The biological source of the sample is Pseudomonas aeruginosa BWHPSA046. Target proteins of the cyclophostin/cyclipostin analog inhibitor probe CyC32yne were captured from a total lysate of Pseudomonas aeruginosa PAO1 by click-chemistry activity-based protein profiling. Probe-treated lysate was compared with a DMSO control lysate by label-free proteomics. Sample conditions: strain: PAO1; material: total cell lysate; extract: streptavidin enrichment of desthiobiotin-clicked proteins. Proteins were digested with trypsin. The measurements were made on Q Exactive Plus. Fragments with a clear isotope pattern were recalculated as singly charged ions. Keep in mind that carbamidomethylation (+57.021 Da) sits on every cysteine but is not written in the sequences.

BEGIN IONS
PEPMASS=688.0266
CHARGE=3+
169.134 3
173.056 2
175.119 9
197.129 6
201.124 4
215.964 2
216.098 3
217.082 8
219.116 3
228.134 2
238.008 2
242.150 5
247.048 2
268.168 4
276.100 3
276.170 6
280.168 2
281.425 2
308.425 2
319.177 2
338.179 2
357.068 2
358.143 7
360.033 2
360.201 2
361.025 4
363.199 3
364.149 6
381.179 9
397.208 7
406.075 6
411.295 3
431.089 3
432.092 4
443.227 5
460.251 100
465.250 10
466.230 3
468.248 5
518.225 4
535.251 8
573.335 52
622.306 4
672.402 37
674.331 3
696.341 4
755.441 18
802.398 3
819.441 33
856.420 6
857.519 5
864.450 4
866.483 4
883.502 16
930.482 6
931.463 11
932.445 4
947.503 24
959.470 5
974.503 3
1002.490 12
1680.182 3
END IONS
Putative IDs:
1. TDFK(carb)PVAEALQM(ox)VLPSTR (90%)
Modifications: carbamylation on K4 and oxidation on M12
Formula: C90H148N24O29S
Mass error: +0.7 ppm
Intensity explained: 76%
Precursor neutral mass: 2061.058 Da
Order not shown by the fragments: T1-D2, P5-E8
Marked peaks:
y1: 175.119
y2: 276.170
y3: 363.199
y4: 460.251
y5: 573.335
y6: 672.402
y7: 819.441
y8: 947.503
b2: 217.082
b3: 364.149
b4: 535.251
b8: 931.463
b8^2+: 466.230
b9: 1002.490
y4-NH3: 443.227
y7-CH4SO: 755.441
y8-CH4SO: 883.502
y8-H2O^2+: 465.250
b4-NH3: 518.225
int. PV-CO: 169.134
int. PV: 197.129
int. LQ: 242.150
int. PVA: 268.168
int. QM(ox): 276.100
int. FK(carb): 319.177
int. PVAE: 397.208
int. PVAEA: 468.248